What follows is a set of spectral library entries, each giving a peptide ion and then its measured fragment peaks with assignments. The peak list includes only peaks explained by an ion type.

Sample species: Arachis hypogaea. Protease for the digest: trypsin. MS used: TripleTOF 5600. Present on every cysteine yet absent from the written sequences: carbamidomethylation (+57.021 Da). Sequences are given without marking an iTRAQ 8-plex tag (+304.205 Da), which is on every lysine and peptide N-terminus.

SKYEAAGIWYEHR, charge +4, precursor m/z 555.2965
	110.071 (Intensität 602) Imm-H
	136.077 (Intensität 780) Imm-Y
	175.118 (Intensität 885) y1
	312.183 (Intensität 813) y2
	392.238 (Intensität 324) b1
	441.225 (Intensität 411) y3
	604.287 (Intensität 984) y4
	773.336 (Intensität 156) y5-NH3
	790.362 (Intensität 884) y5
	824.553 (Intensität 280) b2
	903.456 (Intensität 138) y6
	960.486 (Intensität 139) y7
	987.605 (Intensität 305) b3
	1116.654 (Intensität 732) b4
	1187.697 (Intensität 499) b5
	1258.728 (Intensität 317) b6
	1315.743 (Intensität 1000) b7
	1428.818 (Intensität 379) b8
Confidence in the match: secure, 99%

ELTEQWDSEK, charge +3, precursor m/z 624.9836
	102.054 (Intensität 135) Imm-E
	159.091 (Intensität 915) Imm-W
	434.250 (Intensität 760) b1
	451.313 (Intensität 1000) y1
	519.342 (Intensität 200) a2
	529.321 (Intensität 87) b2-H2O
	547.329 (Intensität 466) b2
	562.342 (Intensität 128) y2-H2O
	580.370 (Intensität 206) y2
	630.375 (Intensität 354) b3-H2O
	648.393 (Intensität 123) b3
	667.396 (Intensität 309) y3
	759.409 (Intensität 133) b4-H2O
	764.420 (Intensität 91) y4-H2O
	777.430 (Intensität 322) b4
	782.427 (Intensität 247) y4
	905.503 (Intensität 266) b5
	968.495 (Intensität 181) y5
Confidence in the match: secure, 99%

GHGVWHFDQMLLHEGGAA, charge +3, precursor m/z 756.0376
	110.072 (Intensität 1000) Imm-H
	159.091 (Intensität 182) Imm-W
	244.092 (Intensität 98) internal EGG
	362.231 (Intensität 285) b1
	471.292 (Intensität 94) a2
	499.288 (Intensität 108) b2
	541.244 (Intensität 118) y6
	556.312 (Intensität 151) b3
	620.804 (Intensität 209) b8^2
	627.380 (Intensität 172) a4
	655.378 (Intensität 372) b4
	684.848 (Intensität 185) b9^2
	841.456 (Intensität 155) b5
	978.527 (Intensität 117) b6
	1097.585 (Intensität 86) a7
	1125.577 (Intensität 89) b7
	1368.648 (Intensität 260) b9
	1499.698 (Intensität 243) b10
	1612.793 (Intensität 131) b11
Confidence in the match: secure, 99%